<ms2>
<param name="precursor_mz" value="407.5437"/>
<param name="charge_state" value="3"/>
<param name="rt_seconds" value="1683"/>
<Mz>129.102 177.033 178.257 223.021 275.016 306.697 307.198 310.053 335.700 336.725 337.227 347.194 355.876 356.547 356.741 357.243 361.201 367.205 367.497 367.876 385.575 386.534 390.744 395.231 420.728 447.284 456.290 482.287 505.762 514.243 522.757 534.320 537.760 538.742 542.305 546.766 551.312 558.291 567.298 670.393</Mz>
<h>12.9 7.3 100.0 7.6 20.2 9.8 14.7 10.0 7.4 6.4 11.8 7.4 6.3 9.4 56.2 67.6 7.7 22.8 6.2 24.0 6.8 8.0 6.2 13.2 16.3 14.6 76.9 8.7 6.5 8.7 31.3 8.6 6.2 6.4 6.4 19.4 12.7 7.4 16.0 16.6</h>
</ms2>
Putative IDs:
1. [Gln->pyro-Glu]-QASEEIGKTFK (weak)
Neutral mass: 1219.609 Da
Explained peaks:
| m/z | ion |
|---|---|
| 129.102 | y1-H2O |
| 395.231 | y3 |
| 537.760 | b10^2 |

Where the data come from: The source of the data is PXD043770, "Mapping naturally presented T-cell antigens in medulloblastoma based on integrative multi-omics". The sample was obtained from Homo sapiens. Sample conditions: material: brain tumor tissue; clinical group: medulloblastoma; extract: HLA class I immunoprecipitation (W6/32). The samples were not digested with a protease. Acquisition: CID on Orbitrap Fusion Lumos.